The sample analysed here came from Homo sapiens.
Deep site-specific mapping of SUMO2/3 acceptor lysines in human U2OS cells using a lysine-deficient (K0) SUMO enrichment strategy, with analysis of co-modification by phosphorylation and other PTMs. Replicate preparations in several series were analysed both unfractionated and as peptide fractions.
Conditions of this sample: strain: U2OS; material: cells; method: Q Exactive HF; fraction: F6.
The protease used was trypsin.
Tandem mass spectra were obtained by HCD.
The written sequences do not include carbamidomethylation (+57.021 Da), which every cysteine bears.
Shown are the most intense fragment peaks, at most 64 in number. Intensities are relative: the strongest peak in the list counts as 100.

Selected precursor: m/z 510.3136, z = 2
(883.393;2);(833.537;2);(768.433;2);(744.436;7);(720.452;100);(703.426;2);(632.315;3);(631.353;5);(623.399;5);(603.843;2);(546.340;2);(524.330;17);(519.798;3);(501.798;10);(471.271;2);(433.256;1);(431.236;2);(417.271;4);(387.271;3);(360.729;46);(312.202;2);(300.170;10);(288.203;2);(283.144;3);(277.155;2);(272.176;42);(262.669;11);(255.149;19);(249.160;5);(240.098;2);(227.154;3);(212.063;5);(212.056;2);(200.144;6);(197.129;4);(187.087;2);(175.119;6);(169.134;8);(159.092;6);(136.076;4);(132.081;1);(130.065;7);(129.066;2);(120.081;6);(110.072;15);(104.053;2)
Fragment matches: 175.119 [y1]; 288.203 [y2]; 387.271 [y3]; 524.330 [y4]; 262.669 [y4^2]; 623.399 [y5]; 312.202 [y5^2]; 720.452 [y6]; 360.729 [y6^2]; 833.537 [y7]; 417.271 [y7^2]; 300.170 [b2]; 703.426 [y6-NH3]; 272.176 [a2]; 501.798 [precursor-NH3^2]; 169.134 [int(PV-CO)]; 197.129 [int(PV)]; 433.256 [int(PVHV)]; 546.340 [int(PVHVL)]; 110.072 [immonium H]; 159.092 [immonium W]
Proposed peptides: {"WLPVHVLR": 0.99}
Formula: C50H78N14O9
Intensity explained: 75%
Bonds covered: 7 of 7
From protein: Regulator of G-protein signaling 12 (RGS12, O14924)
Location: 537-544
Precursor neutral mass: 1018.613 Da
Order taken from the database: none